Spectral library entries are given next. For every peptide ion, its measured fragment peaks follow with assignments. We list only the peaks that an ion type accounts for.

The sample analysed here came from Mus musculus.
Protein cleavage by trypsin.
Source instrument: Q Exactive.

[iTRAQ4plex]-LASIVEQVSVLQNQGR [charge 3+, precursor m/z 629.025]
(101.071 11)(immonium Q)  (102.055 14)(immonium E)  (145.109 23)(cleaved tag)  (158.092 7)(y1-NH3)  (159.113 10)(internal VS-CO)  (169.097 8)(internal VS-H2O)  (175.119 24)(y1)  (187.108 7)(internal VS)  (229.118 9)(internal VE)  (230.198 6)(a1)
(232.140 9)(y2)  (240.098 20)(internal EQ-H2O)  (242.150 7)(internal LQ)  (243.109 7)(internal QN)  (258.108 9)(internal EQ)  (258.194 11)(b1)  (329.230 8)(b2)  (360.199 7)(y3)  (388.266 7)(a3)  (398.252 27)(b3-H2O)
(416.262 45)(b3)  (457.215 9)(y4-NH3)  (474.242 31)(y4)  (501.352 16)(a4)  (511.336 68)(b4-H2O)  (529.347 73)(b4)  (585.273 15)(y5-NH3)  (602.301 46)(y5)  (698.360 6)(y6-NH3)  (715.385 74)(y6)
(757.458 50)(b6)  (814.453 31)(y7)  (884.458 6)(y8-NH3)  (885.521 30)(b7)  (901.485 100)(y8)  (1000.553 22)(y9)  (1053.609 10)(b9-H2O)  (1111.580 9)(y10-NH3)
Confidence in the match: 99%

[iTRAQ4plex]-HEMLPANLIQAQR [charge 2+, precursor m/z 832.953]
(110.071 14)(immonium H)  (145.108 35)(cleaved tag)  (158.092 11)(y1-NH3)  (175.119 46)(y1)  (200.102 6)(internal QA)  (254.173 5)(a1)  (261.090 6)(internal EM)  (282.167 12)(b1)  (283.140 32)(internal PAN)  (286.150 7)(y2-NH3)
(303.177 8)(y2)  (374.215 7)(y3)  (396.223 34)(internal LPAN)  (411.211 36)(b2)  (502.276 8)(y4)  (509.308 10)(internal PANLI)  (514.256 8)(a3)  (542.252 38)(b3)  (615.358 5)(y5)  (627.342 9)(a4)
(655.335 13)(b4)  (913.525 5)(y8)  (993.541 9)(y9-NH3)  (1010.573 100)(y9)  (1123.657 17)(y10)  (1254.698 23)(y11)  (1383.744 18)(y12)
Confidence in the match: 99%

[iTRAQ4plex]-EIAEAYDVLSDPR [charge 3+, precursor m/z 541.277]
(102.055 6)(immonium E)  (136.076 38)(immonium Y)  (145.109 9)(cleaved tag)  (158.092 3)(y1-NH3)  (175.119 27)(y1)  (246.158 3)(a1)  (255.145 7)(y2-NH3)  (272.171 100)(y2)  (274.151 10)(b1)  (279.097 5)(internal YD)
(387.236 13)(b2)  (458.273 11)(b3)  (474.230 6)(y4)  (587.316 33)(b4)  (658.353 28)(b5)  (686.384 3)(y6)  (821.415 3)(b6)  (936.443 19)(b7)
Confidence in the match: 99%

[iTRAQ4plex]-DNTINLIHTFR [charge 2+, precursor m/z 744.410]
(110.071 27)(immonium H)  (112.087 6)(immonium R-NH3)  (120.081 6)(immonium F)  (145.109 100)(cleaved tag)  (158.092 15)(y1-NH3)  (175.119 86)(y1)  (260.136 24)(b1)  (322.187 8)(y2)  (374.180 14)(b2)  (423.235 9)(y3)
(447.232 11)(a3)  (457.216 31)(b3-H2O)  (475.226 17)(b3)  (543.266 11)(y4-NH3)  (560.290 18)(y4)  (570.300 6)(b4-H2O)  (588.312 8)(b4)  (673.377 13)(y5)  (702.353 28)(b5)  (786.464 10)(y6)
(815.439 17)(b6)  (883.479 7)(y7-NH3)  (900.506 29)(y7)  (1013.588 15)(y8)  (1114.637 9)(y9)  (1228.682 17)(y10)
Confidence in the match: 99%

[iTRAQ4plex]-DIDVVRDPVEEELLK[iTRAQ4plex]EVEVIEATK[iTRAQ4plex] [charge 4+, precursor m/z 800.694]
(145.109 39)(cleaved tag)  (201.123 15)(internal ID-CO)  (229.118 16)(internal ID)  (243.134 11)(internal EL)  (260.136 49)(b1)  (291.215 100)(y1)  (392.262 58)(y2)  (402.247 12)(internal K[iTRAQ4plex]E)  (421.746 13)(b6^2)  (463.299 72)(y3)
(479.260 68)(b7^2)  (488.247 65)(b3)  (574.333 21)(y4-H2O)  (577.320 14)(b9^2)  (587.316 27)(b4)  (592.343 63)(y4)  (641.843 21)(b10^2)  (680.381 20)(b15^3)  (705.427 50)(y5)  (706.364 22)(b11^2)
(717.427 11)(y10^2)  (723.395 42)(b16^3)  (756.418 18)(b17^3)  (770.884 45)(b12^2)  (804.495 28)(y6)  (827.426 15)(b13^2)  (832.456 14)(b19^3)  (933.537 52)(y7)  (940.481 13)(b7-NH3)  (957.507 15)(b7)
(1032.609 18)(y8)  (1084.593 11)(b16^2)  (1122.135 11)(y17^2)  (1161.649 14)(y9)  (1198.642 21)(b18^2)
Confidence in the match: 99%